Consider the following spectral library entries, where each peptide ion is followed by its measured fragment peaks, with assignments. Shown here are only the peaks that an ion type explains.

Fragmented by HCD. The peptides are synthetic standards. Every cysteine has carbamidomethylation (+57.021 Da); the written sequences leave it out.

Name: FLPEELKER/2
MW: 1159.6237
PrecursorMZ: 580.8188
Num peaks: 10
120.081 2 Imm-F
227.103 1 int. PE
233.165 15 a2
261.160 8 b2
450.743 100 y7++
507.285 3 y8++
545.341 1 y4
674.384 2 y5
803.427 1 y6
900.479 20 y7
Chance of being right: 99%

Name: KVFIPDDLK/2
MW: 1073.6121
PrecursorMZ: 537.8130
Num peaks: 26
129.102 100 y1-H2O
130.087 4 y1-NH3
147.113 15 y1
200.176 2 a2
210.160 4 b2-H2O
211.144 5 b2-NH3
228.171 22 b2
242.186 2 y2-H2O
247.144 2 int. VF
260.197 24 y2
328.114 3 int. PDD
358.213 3 b3-NH3
360.228 2 int. VFI
375.220 12 y3
441.198 4 int. IPDD
460.328 8 a4
471.297 3 b4-NH3
488.324 24 b4
528.811 7 parent-H2O++
529.301 52 parent-NH3++
569.293 6 y5-H2O
587.304 74 y5
815.431 19 b7
847.457 77 y7
928.515 10 b8
946.525 38 y8
Chance of being right: 99%